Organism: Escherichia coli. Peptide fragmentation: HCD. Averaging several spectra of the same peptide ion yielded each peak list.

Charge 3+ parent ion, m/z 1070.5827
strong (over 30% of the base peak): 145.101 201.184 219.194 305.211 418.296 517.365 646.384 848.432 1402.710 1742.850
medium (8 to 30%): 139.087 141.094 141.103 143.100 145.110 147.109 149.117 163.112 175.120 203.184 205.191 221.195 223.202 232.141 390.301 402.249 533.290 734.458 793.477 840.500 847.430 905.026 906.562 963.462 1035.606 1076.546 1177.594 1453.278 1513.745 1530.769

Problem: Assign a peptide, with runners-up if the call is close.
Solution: (itraq8)-IVEFIEK(itraq8)PDQPQTLDSDIMAVGR
Confidence: 99%

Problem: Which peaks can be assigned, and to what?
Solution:
y1	175.120
y2	232.141
y4	402.249
y5	533.290
y8	848.432
y9	963.462
y10	1076.546
y11	1177.594
y13	1402.710
y14	1530.769
y16	1742.850
b1	418.296
b2	517.365
b4	793.477
b5	906.562
b6	1035.606
b7++	734.458
b9++	840.500
y14-NH3	1513.745
a1	390.301
tag ion	305.211

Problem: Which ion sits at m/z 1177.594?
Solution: m/z 1177.594 is assigned as y11, that is, the last 11 residues (TLDSDIMAVGR), charge 1+.

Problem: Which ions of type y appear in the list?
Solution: y1, y2, y4, y5, y8, y9, y10, y11, y13, y14 and y16.